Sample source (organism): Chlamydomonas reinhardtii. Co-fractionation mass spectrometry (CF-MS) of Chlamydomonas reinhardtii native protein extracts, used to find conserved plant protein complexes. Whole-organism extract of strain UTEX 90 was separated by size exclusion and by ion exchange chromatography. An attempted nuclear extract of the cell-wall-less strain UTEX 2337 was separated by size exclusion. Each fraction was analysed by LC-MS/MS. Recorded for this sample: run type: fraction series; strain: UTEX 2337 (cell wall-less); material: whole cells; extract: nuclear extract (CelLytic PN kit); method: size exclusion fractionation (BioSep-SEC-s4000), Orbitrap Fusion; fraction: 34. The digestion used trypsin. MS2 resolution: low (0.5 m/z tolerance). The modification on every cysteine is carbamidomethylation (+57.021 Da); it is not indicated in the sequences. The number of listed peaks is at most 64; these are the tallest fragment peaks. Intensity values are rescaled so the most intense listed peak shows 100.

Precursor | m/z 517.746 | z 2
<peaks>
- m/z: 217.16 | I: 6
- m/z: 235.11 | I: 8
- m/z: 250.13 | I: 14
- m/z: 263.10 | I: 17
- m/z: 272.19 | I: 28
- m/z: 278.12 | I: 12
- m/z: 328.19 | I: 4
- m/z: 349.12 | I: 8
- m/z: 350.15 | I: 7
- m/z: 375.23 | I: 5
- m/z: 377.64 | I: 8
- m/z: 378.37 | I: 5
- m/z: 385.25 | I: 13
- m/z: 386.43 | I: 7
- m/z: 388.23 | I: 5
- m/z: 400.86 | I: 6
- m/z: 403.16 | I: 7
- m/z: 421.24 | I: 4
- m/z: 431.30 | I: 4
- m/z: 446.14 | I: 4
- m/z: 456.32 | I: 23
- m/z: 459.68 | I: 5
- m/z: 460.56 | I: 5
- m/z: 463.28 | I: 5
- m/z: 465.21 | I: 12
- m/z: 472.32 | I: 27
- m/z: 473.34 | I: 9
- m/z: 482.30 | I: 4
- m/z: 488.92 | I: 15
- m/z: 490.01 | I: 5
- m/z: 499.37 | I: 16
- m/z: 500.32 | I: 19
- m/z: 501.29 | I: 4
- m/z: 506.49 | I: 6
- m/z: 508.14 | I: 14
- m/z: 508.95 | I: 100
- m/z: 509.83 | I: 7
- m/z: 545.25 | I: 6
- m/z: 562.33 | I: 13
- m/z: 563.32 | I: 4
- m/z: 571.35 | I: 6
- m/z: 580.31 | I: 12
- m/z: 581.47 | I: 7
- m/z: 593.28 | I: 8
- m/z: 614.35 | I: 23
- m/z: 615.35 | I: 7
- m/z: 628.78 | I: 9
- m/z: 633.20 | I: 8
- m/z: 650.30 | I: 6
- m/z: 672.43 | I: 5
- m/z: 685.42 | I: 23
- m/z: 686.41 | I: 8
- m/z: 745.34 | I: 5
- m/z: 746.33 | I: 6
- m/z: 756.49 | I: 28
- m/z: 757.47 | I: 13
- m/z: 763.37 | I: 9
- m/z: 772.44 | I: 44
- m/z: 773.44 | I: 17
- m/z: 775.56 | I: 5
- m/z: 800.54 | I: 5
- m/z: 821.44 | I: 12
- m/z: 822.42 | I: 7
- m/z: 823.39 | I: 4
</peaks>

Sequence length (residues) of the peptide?
9 residues.

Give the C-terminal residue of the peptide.
R = arginine.

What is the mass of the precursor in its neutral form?
The calculation (m/z − 1.00728) × 2 returns 1033.477 Da.

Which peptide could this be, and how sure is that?
FDSANDLPR
Assignment confidence: almost certain

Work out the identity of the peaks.
508.95 is p-H2O 2+, 772.44 is y7, 272.19 is y2, 614.35 is y5, 685.42 is y6, 500.32 is y4, 263.10 is b2, 773.44 is y7 isotope, 385.25 is y3, 763.37 is b7, 235.11 is a2, 633.20 is b6-NH3, 686.41 is y6 isotope, 615.35 is y5 isotope, 403.16 is b4-H2O, 650.30 is b6, 746.33 is b7-NH3, 745.34 is b7-H2O, 421.24 is b4, 501.29 is y4 isotope, 482.30 is y4-H2O

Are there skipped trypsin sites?
No missed sites.

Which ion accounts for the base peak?
Peak m/z 508.95 -> p-H2O 2+: the whole peptide after loss of water.